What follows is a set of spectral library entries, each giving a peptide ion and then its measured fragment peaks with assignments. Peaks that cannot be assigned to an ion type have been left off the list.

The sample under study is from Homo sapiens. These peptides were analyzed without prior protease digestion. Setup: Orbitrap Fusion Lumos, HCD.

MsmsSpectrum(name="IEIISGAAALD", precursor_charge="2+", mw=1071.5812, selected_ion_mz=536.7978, ms2=[(134.045,252,"y1"),(215.139,315,"a2"),(243.134,855,"b2"),(247.129,919,"y2"),(287.135,148,"SGAA internal"),(356.218,492,"b3"),(684.393,728,"b7"),(727.434,138,"a8"),(737.419,152,"b8-18"),(755.430,999,"b8"),(826.466,389,"b9")])
Confidence: 99%

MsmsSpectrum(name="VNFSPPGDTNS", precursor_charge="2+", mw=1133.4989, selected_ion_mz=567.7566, ms2=[(120.081,157,"imm. F"),(197.092,101,"b2-17"),(203.066,101,"y2-17"),(214.119,597,"b2"),(220.093,105,"y2"),(235.108,81,"FS internal"),(304.114,76,"y3-17"),(361.187,211,"b3"),(367.161,316,"PPGD internal"),(430.207,70,"b4-18"),(431.190,78,"b4-17"),(448.219,122,"b4"),(468.209,99,"PPGDT internal"),(573.215,107,"y6-17"),(582.251,120,"PPGDTN internal"),(590.242,266,"y6"),(669.284,227,"y7-18"),(670.268,392,"y7-17"),(687.294,999,"y7")])
Confidence: 99%

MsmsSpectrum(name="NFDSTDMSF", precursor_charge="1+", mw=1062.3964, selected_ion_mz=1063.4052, ms2=[(120.081,403,"imm. F"),(234.123,999,"a2"),(235.107,126,"y2-18"),(253.118,115,"y2"),(262.118,965,"b2"),(286.103,300,"DST-18 internal"),(304.114,305,"DST internal"),(334.107,133,"DMS internal"),(377.145,480,"b3"),(419.142,229,"DSTD internal"),(464.178,161,"b4"),(662.241,144,"b6-18")])
Confidence: 98%